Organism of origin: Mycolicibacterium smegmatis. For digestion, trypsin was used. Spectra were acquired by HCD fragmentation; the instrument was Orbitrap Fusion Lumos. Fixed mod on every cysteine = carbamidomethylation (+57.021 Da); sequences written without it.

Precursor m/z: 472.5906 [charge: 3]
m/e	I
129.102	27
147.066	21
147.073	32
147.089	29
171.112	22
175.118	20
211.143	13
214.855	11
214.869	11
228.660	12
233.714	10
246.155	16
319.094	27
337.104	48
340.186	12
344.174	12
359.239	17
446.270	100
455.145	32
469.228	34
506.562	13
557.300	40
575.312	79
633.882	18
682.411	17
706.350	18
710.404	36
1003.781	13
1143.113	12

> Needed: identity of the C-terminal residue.
R (arginine).

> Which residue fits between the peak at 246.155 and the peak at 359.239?
The spacing of 113.084 matches leucine or isoleucine (L/I), whose residue mass is 113.084.

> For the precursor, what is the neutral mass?
Neutral mass: 1414.750 Da; formula: (m/z − 1.00728) × 3.

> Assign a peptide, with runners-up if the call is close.
KLPIEEMESLAR, probability 0.99

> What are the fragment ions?
175.12 y1
211.14 int(LP)
246.16 y2
340.19 int(PIE)
359.24 y3
446.27 y4
469.23 int(PIEE)
557.30 y5-H2O
575.31 y5
682.41 a6
706.35 y6
710.40 b6